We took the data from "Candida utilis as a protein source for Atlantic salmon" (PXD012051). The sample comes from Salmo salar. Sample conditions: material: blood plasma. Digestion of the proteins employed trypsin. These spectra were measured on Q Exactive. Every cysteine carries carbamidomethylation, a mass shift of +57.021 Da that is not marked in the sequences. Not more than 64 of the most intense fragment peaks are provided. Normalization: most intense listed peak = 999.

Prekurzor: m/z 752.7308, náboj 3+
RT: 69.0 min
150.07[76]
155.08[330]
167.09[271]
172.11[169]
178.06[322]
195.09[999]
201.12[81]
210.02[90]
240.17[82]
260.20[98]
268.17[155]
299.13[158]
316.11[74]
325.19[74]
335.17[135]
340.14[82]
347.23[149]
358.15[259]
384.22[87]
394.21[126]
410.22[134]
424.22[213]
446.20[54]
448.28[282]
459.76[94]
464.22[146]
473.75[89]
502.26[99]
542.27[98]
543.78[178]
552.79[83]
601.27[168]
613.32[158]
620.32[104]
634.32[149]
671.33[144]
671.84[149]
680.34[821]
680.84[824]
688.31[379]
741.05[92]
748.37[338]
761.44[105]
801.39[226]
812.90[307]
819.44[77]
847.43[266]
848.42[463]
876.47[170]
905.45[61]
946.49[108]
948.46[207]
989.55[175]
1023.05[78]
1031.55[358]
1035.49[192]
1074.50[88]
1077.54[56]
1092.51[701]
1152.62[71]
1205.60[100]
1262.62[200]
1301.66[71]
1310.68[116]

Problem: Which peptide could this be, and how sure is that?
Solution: GHYVRPHVGTYLDEAITSIK
Probability: 0.99

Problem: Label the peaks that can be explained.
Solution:
195.09 → b2
848.42 → b15++
1031.55 → y18++
748.37 → b13++
812.90 → b14++
448.28 → y4
167.09 → a2
847.43 → b7
358.15 → b3
424.22 → b7++
543.78 → b10-H2O++
989.55 → y9
876.47 → y8
613.32 → b5
347.23 → y3
634.32 → b11++
1310.68 → y12
761.44 → y7
502.26 → b9++
260.20 → y2
473.75 → b8++
552.79 → b10++
340.14 → b3-H2O
201.12 → SI internal
1023.05 → y18-NH3++
819.44 → a7
316.11 → DEA internal
1152.62 → y10

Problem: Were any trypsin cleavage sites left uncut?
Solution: Missed cleavages: none.

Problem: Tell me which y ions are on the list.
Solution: y2, y3, y4, y7, y8, y9, y10, y12 and y18.

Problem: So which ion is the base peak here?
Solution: That's b2 at m/z 195.09, in other words the first 2 residues (GH), charge 1+.

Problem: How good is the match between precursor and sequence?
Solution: Expected m/z 752.7306; deviation +0.3 ppm.